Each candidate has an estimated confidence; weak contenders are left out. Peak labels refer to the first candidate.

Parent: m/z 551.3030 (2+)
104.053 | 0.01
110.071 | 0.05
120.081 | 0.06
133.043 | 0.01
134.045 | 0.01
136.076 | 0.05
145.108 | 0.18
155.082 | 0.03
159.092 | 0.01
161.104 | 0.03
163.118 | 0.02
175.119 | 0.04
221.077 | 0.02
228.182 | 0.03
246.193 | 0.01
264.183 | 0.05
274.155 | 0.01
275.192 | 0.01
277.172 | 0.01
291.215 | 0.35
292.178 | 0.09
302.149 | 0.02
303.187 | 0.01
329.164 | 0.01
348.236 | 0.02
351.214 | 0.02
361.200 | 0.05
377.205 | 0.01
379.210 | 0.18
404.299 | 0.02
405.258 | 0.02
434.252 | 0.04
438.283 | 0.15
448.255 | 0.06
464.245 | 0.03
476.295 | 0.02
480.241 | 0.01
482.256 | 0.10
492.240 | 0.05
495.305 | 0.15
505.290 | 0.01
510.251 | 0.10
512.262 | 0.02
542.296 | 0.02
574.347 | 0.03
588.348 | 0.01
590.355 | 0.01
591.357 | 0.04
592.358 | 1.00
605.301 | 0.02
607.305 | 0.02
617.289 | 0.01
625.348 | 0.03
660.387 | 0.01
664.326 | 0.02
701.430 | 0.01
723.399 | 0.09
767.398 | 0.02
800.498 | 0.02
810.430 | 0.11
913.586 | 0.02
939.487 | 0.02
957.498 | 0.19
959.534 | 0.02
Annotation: 104.053 -> imm(M), 120.081 -> imm(F), 145.108 -> intact tag, 155.082 -> PG internal, 264.183 -> a1+, 291.215 -> y1+, 292.178 -> b1+, 302.149 -> PGF internal, 351.214 -> a2+, 361.200 -> b2-H2O+, 379.210 -> b2+, 438.283 -> y2+, 482.256 -> a3+, 492.240 -> b3-H2O+, 495.305 -> y3+, 510.251 -> b3+, 542.296 -> prec-H2O++, 574.347 -> y4-H2O+, 592.358 -> y4+, 607.305 -> b4+, 664.326 -> b5+, 723.399 -> y5+, 810.430 -> y6+
Putative IDs:
#1 (itraq4)-FSMPGFK(itraq4), 0.99
Mods: an iTRAQ 4-plex tag on the N-terminus and an iTRAQ 4-plex tag on K7 | Calculated monoisotopic mass: 1100.5932 Da | Order not fixed by the main ion series: none

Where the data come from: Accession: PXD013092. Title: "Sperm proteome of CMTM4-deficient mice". Organism: Mus musculus. Conditions of this sample: material: sperm; itraq mix: Cmtm4 knockout and wild type. The protease here was trypsin. Measured on Q Exactive.